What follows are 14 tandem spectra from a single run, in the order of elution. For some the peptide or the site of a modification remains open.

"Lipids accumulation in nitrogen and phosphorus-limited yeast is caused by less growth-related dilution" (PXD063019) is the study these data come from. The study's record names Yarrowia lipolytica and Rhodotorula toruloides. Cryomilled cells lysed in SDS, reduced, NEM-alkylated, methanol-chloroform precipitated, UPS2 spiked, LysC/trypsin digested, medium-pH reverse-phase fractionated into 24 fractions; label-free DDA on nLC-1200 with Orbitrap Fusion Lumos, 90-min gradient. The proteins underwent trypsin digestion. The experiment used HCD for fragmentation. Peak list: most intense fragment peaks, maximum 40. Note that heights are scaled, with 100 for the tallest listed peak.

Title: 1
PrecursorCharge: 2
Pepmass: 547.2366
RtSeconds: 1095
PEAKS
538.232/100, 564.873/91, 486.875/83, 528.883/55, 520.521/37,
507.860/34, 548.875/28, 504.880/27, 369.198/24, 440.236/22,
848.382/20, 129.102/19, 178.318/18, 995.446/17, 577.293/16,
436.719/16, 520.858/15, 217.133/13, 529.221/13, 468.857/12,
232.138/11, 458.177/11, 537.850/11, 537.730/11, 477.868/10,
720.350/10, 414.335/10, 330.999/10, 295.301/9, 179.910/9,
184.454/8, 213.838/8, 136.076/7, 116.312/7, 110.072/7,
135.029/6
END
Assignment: unknown

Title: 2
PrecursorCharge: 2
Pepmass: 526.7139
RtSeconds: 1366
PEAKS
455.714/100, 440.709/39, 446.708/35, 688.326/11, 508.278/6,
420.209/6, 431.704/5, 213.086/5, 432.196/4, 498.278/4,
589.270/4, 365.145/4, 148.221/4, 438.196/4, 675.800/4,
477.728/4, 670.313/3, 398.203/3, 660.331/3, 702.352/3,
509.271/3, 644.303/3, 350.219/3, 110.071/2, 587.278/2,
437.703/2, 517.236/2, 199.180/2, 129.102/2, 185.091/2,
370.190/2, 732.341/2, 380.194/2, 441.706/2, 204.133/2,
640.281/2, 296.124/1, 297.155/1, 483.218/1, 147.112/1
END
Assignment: no confident match

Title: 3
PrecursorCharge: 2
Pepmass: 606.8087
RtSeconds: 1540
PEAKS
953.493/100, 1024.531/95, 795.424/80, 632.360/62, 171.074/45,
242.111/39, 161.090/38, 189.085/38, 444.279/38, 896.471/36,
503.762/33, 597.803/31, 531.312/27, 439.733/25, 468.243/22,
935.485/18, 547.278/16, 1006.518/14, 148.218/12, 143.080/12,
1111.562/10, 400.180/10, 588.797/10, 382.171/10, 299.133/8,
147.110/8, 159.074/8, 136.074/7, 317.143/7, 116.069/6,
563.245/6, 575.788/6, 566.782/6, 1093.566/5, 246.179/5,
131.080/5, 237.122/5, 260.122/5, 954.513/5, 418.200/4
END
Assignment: TSAGTYTSPTVK
How sure: 99%
Fragment ions: internal SA-CO 131.080, immonium Y 136.074, y1 147.110, internal SA 159.074, a2 161.090, b2-H2O 171.074, b2 189.085, b3-H2O 242.111, y2 246.179, b3 260.122, b4-H2O 299.133, b4 317.143, b5-H2O 400.180, b5 418.200, y8-H2O^2 439.733, y4 444.279, y9-H2O^2 468.243, y10-H2O^2 503.762, y5 531.312, y11-H2O^2 547.278, b6-H2O 563.245, parent-H2O^2 597.803, y6 632.360, y7 795.424, y8 896.471, y9-H2O 935.485, y9 953.493, y10-H2O 1006.518, y10 1024.531, y11-H2O 1093.566, y11 1111.562

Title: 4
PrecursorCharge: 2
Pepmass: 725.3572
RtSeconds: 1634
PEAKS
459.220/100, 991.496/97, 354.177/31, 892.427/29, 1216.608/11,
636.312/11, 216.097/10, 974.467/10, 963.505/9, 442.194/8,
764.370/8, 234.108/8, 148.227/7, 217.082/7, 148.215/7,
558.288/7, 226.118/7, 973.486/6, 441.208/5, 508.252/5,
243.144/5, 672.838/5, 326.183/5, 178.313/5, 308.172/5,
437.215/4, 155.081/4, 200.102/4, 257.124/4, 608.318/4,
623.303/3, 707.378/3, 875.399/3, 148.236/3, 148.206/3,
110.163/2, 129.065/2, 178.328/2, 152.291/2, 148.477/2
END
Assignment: no peptide assigned

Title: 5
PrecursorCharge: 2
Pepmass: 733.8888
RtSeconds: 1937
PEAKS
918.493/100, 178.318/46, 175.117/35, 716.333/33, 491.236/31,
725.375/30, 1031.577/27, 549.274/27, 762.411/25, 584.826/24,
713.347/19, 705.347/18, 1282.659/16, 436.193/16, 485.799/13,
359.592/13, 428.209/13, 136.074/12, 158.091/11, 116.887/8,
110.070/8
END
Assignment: SPNHLGVTVNATTR
How sure: 90%
Fragment ions: immonium H 110.070, y1-NH3 158.091, y1 175.117, b4 436.193, b5 549.274, y11^2 584.826, parent-NH3^2 725.375, y7 762.411, y9 918.493, y10 1031.577, y12 1282.659

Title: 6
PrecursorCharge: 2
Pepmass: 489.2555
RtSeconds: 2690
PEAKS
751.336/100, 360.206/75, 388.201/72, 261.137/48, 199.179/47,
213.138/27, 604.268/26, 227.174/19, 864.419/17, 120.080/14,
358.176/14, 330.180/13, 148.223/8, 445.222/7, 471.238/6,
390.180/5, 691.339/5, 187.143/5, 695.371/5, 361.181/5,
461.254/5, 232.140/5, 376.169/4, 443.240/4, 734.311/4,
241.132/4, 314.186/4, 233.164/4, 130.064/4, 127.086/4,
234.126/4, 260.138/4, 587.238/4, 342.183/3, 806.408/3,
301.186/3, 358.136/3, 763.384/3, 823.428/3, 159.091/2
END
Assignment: LLFNEEGR
How sure: 85%
Fragment ions: immonium F 120.080, a2 199.179, b2 227.174, y2 232.140, y3 361.181, y6^2 376.169, y5-NH3 587.238, y5 604.268, y6-NH3 734.311, y6 751.336, y7 864.419

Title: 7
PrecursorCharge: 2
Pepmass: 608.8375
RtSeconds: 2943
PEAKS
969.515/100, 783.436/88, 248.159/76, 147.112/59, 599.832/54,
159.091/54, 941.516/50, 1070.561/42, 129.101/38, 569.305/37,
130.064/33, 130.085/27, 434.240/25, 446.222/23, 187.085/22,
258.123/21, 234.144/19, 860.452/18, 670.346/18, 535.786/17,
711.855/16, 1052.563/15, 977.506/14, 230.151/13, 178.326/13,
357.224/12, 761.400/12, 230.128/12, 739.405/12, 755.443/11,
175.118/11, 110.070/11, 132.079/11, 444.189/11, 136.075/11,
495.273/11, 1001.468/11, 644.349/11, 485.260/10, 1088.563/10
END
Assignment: unassigned

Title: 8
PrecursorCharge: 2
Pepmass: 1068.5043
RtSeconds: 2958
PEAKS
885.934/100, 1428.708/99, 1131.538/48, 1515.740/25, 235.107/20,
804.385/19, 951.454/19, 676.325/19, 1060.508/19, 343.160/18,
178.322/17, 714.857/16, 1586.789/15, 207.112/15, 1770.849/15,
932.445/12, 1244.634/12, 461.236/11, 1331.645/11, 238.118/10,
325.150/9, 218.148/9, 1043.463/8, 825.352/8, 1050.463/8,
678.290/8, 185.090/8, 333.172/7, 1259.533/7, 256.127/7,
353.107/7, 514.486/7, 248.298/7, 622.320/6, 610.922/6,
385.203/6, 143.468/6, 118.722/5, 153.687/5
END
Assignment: SFMPSASPSLAQQQSQQDAK
How sure: 99%
Fragment ions: internal PS 185.090, a2 207.112, y2 218.148, b2 235.107, internal PSA-H2O 238.118, internal PSA 256.127, y3 333.172, internal PSAS 343.160, y4 461.236, y6 676.325, y13^2 714.857, y7 804.385, y17^2 885.934, y8 932.445, y18^2 951.454, y9-NH3 1043.463, y9 1060.508, y10 1131.538, y11 1244.634, y12 1331.645, y13 1428.708, y14 1515.740, y15 1586.789, y17 1770.849

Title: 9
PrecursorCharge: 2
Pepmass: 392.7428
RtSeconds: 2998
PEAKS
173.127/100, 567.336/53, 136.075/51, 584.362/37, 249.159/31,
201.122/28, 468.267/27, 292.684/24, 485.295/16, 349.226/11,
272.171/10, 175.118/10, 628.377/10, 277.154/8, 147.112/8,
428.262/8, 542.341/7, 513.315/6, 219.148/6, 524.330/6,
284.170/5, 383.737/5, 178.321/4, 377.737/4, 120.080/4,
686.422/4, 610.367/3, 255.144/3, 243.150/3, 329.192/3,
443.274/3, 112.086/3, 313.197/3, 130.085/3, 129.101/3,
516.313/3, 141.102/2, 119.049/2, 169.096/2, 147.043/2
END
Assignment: SIVGRPR
How sure: 65%
Fragment ions: immonium R-NH3 112.086, a2 173.127, y1 175.118, b2 201.122, y4^2 243.150, y2-NH3 255.144, y2 272.171, y5-NH3^2 284.170, y5^2 292.684, internal VGR 313.197, y6^2 349.226, parent-H2O^2 383.737, y4-NH3 468.267, y4 485.295, b5 513.315, y5-NH3 567.336, y5 584.362, b6 610.367

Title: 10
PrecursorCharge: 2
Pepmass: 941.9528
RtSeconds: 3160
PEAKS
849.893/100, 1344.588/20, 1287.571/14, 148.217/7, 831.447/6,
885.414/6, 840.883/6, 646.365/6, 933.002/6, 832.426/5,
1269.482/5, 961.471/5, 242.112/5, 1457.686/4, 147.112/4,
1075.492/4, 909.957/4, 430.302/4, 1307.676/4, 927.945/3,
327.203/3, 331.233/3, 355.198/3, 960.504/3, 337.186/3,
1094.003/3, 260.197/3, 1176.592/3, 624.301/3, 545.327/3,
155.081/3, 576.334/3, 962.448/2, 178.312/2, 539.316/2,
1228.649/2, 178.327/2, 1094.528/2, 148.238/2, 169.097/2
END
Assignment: LAPGSLGPDNEGDDDVAIK
How sure: 99%
Fragment ions: y1 147.112, internal PG 155.081, internal AP 169.097, internal PGS 242.112, y2 260.197, y3 331.233, internal PGSL 355.198, y4 430.302, b6 539.316, y5 545.327, y17-H2O^2 840.883, y17^2 849.893, y18^2 885.414, y10 1075.492, y12 1287.571, y13 1344.588, y14 1457.686

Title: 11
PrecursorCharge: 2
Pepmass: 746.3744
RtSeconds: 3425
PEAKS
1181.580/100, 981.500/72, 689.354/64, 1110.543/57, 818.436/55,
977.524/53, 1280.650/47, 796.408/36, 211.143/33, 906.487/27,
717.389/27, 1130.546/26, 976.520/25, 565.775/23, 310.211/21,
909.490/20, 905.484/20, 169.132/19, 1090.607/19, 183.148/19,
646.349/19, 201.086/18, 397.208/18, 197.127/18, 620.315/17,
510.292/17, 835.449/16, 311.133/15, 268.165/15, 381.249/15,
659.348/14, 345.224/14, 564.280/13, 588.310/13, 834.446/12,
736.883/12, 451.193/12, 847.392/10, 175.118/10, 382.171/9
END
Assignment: FTLPSVEGGEAGTAR
How sure: 45%
Fragment ions: y1 175.118, y12^2 565.775, y9 847.392, y12 1130.546
Likely interfering peptide: EAAELAATLGQYPR (2+, m/z 745.39): b2 201.086, y5 620.315, y7 834.446, y8 905.484, y9 976.520

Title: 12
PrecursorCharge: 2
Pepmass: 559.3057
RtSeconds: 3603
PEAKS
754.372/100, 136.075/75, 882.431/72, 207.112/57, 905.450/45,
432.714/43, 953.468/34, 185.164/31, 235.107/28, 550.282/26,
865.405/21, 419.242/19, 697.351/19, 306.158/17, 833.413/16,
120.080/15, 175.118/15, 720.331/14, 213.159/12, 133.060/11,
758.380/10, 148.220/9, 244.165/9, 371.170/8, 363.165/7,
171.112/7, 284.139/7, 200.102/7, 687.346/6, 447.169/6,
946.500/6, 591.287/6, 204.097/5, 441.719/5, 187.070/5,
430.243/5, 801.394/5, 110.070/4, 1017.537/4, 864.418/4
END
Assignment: VIFAQEWPK
How sure: 85%
Fragment ions: immonium F 120.080, a2 185.164, b2 213.159, y2 244.165, y3 430.243, y5 687.346, y6 758.380, y7 905.450

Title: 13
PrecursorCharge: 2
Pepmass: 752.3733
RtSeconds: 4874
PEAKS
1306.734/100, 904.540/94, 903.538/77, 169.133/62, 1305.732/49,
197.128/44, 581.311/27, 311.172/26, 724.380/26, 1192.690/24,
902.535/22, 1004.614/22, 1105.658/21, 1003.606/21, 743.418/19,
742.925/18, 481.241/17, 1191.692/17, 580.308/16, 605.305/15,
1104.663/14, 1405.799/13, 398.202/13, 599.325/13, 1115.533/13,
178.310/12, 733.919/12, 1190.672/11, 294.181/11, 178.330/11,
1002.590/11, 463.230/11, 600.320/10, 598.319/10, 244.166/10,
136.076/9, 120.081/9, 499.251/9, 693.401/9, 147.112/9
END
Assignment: unidentified

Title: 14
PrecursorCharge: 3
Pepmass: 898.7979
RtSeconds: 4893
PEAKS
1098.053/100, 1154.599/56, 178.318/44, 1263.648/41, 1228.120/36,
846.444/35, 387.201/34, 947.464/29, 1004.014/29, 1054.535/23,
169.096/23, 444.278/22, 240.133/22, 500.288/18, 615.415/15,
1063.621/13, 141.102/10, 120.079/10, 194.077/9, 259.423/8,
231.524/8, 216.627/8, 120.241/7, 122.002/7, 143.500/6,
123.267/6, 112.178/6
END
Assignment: none found